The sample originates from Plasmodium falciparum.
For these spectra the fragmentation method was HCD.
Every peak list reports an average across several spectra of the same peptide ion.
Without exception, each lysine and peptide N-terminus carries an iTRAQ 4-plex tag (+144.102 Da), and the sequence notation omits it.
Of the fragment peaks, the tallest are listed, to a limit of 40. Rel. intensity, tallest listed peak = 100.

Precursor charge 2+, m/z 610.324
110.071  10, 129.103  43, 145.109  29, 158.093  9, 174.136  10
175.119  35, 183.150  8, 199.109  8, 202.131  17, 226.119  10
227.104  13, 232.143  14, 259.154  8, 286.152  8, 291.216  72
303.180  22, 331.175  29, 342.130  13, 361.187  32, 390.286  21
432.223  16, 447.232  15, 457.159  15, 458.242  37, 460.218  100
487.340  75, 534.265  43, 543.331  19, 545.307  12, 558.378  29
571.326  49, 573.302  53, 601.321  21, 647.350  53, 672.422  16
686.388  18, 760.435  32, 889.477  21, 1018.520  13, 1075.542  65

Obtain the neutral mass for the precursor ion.
By the relation M = (m/z − 1.00728) × 2, M is 1218.633 Da.

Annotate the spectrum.
175.119 -> y1+, 303.180 -> y2+, 447.232 -> y4+, 534.265 -> y5+, 647.350 -> y6+, 760.435 -> y7+, 889.477 -> y8+, 1018.520 -> y9+, 202.131 -> b1+, 331.175 -> b2+, 460.218 -> b3+, 573.302 -> b4+, 686.388 -> b5+, 158.093 -> y1-NH3+, 286.152 -> y2-NH3+, 174.136 -> a1+, 432.223 -> a3+, 545.307 -> a4+, 601.321 -> precursor-H2O++, 145.109 -> whole tag

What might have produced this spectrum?
GEEILSGSQR [0.99]

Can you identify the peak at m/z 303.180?
The peak at m/z 303.180 is assigned to y2+, which represents the last 2 residues (QR), charge 1+.

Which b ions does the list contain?
b1, b2, b3, b4 and b5.

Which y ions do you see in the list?
y1, y2, y4, y5, y6, y7, y8 and y9.